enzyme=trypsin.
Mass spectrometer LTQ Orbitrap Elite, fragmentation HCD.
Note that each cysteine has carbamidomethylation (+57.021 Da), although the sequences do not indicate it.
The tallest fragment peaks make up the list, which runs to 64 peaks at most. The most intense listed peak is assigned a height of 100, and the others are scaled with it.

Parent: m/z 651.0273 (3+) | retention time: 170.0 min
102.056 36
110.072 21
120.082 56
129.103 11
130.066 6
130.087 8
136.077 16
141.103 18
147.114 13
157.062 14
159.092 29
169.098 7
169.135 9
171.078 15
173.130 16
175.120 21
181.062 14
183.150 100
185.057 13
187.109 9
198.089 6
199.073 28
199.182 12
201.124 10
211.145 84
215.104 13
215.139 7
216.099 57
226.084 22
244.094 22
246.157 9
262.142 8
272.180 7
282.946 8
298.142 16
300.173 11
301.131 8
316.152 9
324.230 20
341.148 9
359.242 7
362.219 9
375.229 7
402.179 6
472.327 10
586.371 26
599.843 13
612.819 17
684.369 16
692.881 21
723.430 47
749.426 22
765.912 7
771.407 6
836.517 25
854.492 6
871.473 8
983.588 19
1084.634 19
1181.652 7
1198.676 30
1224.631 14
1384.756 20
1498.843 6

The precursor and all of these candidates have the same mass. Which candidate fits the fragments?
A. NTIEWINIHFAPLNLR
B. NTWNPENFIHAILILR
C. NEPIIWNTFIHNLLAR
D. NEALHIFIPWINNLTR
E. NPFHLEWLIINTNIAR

Answer: C
How many b and y ions does each candidate match? 2 for A, 3 for B, 18 for C, 3 for D and 3 for E.

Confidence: very strong
Interpreted peaks: {"175.120": "y1", "246.157": "y2", "359.242": "y3", "472.327": "y4", "586.371": "y5", "723.430": "y6", "362.219": "y6^2", "836.517": "y7", "983.588": "y8", "1084.634": "y9", "1198.676": "y10", "599.843": "y10^2", "1384.756": "y11", "692.881": "y11^2", "749.426": "y12^2", "854.492": "y14^2", "244.094": "b2", "341.148": "b3", "1181.652": "y10-NH3", "684.369": "y11-NH3^2", "226.084": "b2-H2O", "216.099": "a2", "183.150": "int. PI-CO", "211.145": "int. PI", "272.180": "int. IW-CO", "300.173": "int. IW", "301.131": "int. WN", "324.230": "int. PII", "402.179": "int. WNT", "102.056": "immonium E", "110.072": "immonium H", "120.082": "immonium F", "159.092": "immonium W"}